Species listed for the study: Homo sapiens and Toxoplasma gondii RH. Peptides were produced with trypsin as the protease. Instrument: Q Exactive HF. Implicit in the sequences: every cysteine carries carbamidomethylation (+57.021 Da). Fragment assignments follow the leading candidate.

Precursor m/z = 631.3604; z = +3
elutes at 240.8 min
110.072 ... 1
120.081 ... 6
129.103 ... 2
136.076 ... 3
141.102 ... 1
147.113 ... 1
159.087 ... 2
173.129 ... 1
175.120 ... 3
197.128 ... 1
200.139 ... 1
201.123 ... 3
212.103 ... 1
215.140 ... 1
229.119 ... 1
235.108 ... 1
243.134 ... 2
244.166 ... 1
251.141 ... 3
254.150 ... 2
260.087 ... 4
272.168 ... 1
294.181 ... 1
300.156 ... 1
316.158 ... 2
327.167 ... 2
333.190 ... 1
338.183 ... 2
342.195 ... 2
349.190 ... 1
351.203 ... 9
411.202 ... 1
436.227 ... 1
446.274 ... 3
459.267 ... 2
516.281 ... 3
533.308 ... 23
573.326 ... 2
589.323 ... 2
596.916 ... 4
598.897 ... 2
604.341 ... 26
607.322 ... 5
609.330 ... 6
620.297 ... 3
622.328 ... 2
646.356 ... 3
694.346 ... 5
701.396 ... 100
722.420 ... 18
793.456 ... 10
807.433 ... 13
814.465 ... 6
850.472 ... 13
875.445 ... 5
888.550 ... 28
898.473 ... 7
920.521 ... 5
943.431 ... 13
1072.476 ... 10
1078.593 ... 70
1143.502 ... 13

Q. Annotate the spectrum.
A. 110.072 (H immonium) | 173.129 (int LS-CO) | 175.120 (y1) | 197.128 (int TL-H2O) | 201.123 (int LS) | 215.140 (int TL) | 229.119 (int LD) | 244.166 (a3) | 254.150 (b3-H2O) | 316.158 (y3-NH3) | 333.190 (y3) | 338.183 (int LSH) | 342.195 (y7-H2O++) | 351.203 (y7++) | 446.274 (y4) | 516.281 (y5-NH3) | 533.308 (y5) | 604.341 (y6) | 609.330 (b6) | 701.396 (y7) | 722.420 (b7) | 793.456 (b8) | 814.465 (y8) | 850.472 (b9) | 1078.593 (b11)

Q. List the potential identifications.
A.
  GTLLSHIAGLDLPASLSAR (confident, 99%)

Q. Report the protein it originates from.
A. Polyprenyl synthetase superfamily protein (TGVEG_224490, B9Q7I8, Toxoplasma gondii), residues 208 to 226 (other genes whose proteins hold it: 1).